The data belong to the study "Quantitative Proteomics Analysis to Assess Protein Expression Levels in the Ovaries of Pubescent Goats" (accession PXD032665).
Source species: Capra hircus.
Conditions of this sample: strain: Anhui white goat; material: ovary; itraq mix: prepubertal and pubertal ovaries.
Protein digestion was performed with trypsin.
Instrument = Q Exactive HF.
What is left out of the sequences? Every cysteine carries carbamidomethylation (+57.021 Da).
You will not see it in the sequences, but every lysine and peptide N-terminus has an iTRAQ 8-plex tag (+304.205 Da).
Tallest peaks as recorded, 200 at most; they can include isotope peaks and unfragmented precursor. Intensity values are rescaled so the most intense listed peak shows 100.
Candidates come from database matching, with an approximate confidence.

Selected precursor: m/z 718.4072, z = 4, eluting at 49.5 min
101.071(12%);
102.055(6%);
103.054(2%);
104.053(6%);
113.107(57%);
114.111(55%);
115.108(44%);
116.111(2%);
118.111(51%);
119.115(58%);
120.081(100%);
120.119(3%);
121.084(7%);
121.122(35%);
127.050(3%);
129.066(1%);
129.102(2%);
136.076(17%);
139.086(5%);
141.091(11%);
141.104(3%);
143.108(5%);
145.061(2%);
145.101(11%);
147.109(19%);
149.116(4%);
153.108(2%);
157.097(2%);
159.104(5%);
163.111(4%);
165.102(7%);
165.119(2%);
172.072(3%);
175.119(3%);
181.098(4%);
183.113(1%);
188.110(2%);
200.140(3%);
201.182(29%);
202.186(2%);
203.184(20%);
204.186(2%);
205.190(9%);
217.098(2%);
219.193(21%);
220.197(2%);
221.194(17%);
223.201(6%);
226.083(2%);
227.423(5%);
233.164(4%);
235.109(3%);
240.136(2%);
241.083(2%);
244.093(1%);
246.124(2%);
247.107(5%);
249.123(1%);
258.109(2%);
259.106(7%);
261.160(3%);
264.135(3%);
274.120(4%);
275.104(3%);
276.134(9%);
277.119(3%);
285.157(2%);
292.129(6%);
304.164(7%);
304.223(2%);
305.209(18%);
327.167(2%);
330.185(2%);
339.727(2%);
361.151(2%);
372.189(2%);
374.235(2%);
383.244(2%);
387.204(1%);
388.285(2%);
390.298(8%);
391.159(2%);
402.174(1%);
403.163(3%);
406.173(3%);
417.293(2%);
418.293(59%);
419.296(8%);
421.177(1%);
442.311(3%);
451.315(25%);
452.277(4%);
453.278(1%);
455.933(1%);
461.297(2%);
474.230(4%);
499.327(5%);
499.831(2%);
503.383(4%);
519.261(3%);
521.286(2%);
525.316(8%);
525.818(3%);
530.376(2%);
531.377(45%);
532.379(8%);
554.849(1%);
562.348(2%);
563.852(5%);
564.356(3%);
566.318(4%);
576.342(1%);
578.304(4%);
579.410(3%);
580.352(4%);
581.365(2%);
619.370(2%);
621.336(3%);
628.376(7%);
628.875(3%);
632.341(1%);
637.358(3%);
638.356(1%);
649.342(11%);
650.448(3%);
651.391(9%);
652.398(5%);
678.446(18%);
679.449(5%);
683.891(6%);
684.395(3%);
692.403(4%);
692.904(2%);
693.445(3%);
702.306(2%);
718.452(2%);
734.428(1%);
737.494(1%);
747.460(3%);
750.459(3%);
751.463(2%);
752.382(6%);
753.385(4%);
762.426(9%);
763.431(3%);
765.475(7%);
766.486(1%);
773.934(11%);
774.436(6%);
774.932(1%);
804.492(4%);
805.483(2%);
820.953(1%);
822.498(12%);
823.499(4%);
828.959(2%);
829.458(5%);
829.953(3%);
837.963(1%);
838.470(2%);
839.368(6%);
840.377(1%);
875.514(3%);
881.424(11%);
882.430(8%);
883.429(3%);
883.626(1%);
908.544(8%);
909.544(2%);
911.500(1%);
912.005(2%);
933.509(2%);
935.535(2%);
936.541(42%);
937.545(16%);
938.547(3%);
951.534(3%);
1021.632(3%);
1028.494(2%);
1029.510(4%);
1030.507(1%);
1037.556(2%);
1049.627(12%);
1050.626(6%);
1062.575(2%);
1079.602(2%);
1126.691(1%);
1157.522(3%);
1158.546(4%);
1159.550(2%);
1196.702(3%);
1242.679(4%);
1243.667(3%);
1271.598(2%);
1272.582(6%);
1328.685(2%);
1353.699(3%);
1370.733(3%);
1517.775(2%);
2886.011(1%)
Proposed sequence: IIFSGNLFQYQEENKK 99%
Modified residues: only the fixed ones
Elemental formula: C111[13C]21H208N31[15N]3O36
Monoisotopic mass: 2869.6106 Da
Precursor mass error: -3.8 ppm
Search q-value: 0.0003
Observed mass: 2869.600 Da
Order not fixed by the main ion series: none
Assigned peaks:
418.293,b(1)
119.115,reporter
113.107,reporter
114.111,reporter
118.111,reporter
531.377,b(2)
115.108,reporter
936.541,b(6)
121.122,reporter
451.315,y(1)
678.446,b(3)
305.209,whole tag
136.076,imm(Y)
937.545,b(6) M+1
101.071,imm(Q)
1049.627,b(7)
822.498,b(5)
773.934,y(7) 2+
276.134,internal FQ
532.379,b(2) M+1
419.296,b(1) M+1
390.298,a(1)
908.544,a(6)
628.376,y(5) 2+
765.475,b(4)
774.436,y(7) 2+ M+1
292.129,internal QY
102.055,imm(E)
1050.626,b(7) M+1
683.891,y(6)-NH3 2+
679.449,b(3) M+1
563.852,y(4) 2+
499.327,y(3) 2+
829.458,y(8)-NH3 2+
692.403,y(6) 2+
823.499,b(5) M+1
804.492,b(5)-H2O
233.164,internal IF-CO
503.383,a(2)
442.311,y(2) 2+
628.875,y(5) 2+ M+1
264.135,internal QY-CO
938.547,b(6) M+2
650.448,a(3)
261.160,internal IF
747.460,b(4)-H2O
120.119,reporter
684.395,y(6)-NH3 2+ M+1
172.072,internal GN
406.173,internal FSGN
1021.632,a(7)
235.109,internal FS
127.050,internal SG-H2O
564.356,y(4) 2+ M+1
829.953,y(8)-NH3 2+ M+1
1196.702,b(8)
226.083,internal EN-H2O
838.470,y(8) 2+ M+1
619.370,y(5)-H2O 2+
145.061,internal SG
909.544,a(6) M+1
258.109,internal QE
499.831,y(3) 2+ M+1
217.098,internal FS-H2O
828.959,y(8)-H2O 2+
372.189,internal SGNL
692.904,y(6) 2+ M+1
116.111,reporter
912.005,y(9) 2+ M+1
837.963,y(8) 2+
244.093,internal EN
1126.691,y(4)
774.932,y(7) 2+ M+2
911.500,y(9) 2+
554.849,y(4)-H2O 2+
Probably mixed in: FNADEFENMVAEK [z=3] - b(2) 566.318, b(3) 637.358, y(3) 651.391, y(4) 750.459, b(4) 752.382, b(5) 881.424, b(6) 1028.494